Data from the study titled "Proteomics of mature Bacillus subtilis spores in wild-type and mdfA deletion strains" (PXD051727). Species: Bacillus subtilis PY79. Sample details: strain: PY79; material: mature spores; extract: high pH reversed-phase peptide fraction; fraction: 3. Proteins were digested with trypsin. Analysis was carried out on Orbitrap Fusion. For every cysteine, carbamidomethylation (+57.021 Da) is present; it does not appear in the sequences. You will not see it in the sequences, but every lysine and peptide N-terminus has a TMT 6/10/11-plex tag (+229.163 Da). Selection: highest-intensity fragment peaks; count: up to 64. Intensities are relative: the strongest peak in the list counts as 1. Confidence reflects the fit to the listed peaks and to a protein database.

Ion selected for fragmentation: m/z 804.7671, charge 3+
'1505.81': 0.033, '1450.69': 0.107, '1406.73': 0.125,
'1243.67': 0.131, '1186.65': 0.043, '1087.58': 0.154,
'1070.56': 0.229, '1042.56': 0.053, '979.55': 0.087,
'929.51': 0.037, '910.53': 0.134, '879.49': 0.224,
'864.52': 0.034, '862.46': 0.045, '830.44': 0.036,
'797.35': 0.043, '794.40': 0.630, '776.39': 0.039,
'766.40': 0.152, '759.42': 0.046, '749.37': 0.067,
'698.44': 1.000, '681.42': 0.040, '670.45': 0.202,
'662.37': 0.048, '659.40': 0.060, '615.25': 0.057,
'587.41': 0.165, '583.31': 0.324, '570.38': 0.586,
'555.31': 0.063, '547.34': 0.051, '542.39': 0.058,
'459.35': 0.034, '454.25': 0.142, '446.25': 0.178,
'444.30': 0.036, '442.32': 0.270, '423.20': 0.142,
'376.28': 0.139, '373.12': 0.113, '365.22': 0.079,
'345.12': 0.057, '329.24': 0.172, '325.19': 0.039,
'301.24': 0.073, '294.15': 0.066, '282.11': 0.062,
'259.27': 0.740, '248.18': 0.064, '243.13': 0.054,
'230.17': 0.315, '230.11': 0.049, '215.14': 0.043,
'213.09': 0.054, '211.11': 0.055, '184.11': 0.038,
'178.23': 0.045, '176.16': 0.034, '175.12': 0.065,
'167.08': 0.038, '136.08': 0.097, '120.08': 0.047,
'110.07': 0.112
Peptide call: TDHPNIVYGVGTVQEEVGLR
Reliability: confident, 99%
Could also be: none close
Chemical formula: C103[13C]4H171N28[15N]O34
Theoretical neutral mass: 2411.2648 Da
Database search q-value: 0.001
From protein: Putative aminopeptidase YsdC (ysdC, P94521)
Residues: 200-219
Observed mass: 2411.279 Da
Cleavage: one end was not made by the enzyme
Order not shown by the fragments: T1-D2, P4-N5, G11-T12, Q14-E16, V17-L19
Peak annotations: imm. H 110.07, imm. Y 136.08, y1 175.12, whole tag 230.17, internal PNI 325.19, y4 444.30, b2 446.25, b6^2 454.25, a3 555.31, b3 583.31, b5-18 776.39, b5 794.40, y7 830.44, y8 929.51, y10-17 1070.56, y10 1087.58, y11 1186.65, y12 1243.67, y13 1406.73, y14 1505.81